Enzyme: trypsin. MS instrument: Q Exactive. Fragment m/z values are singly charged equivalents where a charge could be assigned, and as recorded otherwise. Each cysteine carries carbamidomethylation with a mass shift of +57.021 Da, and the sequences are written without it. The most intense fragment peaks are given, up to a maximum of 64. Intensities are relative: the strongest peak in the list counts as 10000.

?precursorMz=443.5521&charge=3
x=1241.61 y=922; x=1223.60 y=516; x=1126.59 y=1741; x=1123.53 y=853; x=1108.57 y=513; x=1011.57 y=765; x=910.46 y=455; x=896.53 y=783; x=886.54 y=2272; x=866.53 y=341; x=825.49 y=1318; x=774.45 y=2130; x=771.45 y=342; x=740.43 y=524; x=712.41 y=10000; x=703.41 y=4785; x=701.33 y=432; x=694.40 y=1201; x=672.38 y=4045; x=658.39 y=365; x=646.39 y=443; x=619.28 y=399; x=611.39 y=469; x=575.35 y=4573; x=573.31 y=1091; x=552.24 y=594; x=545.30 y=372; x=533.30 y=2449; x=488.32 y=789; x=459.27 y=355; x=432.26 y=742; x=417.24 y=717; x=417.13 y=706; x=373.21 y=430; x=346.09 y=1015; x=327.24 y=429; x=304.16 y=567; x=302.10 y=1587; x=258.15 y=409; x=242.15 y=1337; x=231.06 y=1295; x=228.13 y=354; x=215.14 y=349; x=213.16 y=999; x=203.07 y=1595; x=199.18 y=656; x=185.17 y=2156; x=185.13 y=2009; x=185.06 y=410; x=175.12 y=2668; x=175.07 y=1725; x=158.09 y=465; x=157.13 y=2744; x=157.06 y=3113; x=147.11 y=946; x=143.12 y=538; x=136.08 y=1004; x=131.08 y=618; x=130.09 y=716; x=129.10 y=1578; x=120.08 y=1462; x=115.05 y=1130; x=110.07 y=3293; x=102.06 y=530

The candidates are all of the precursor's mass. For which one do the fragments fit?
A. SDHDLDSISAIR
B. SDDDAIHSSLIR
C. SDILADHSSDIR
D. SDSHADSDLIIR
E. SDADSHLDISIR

It's B: SDDDAIHSSLIR. b and y ions that find a matching peak: 5 for A, 10 for B, 4 for C, 4 for D and 5 for E.

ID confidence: 0.99
Peak assignments: 712.41 -> y6, 575.35 -> y5, 110.07 -> imm H, 175.12 -> y1, 1126.59 -> y10, 175.07 -> a2, 203.07 -> b2, 302.10 -> internal DDA, 825.49 -> y7, 694.40 -> y6-H2O, 346.09 -> internal DDD, 1241.61 -> y11, 488.32 -> y4, 896.53 -> y8, 1011.57 -> y9, 417.13 -> internal DDDA, 1223.60 -> y11-H2O, 1108.57 -> y10-H2O, 158.09 -> y1-NH3, 185.06 -> b2-H2O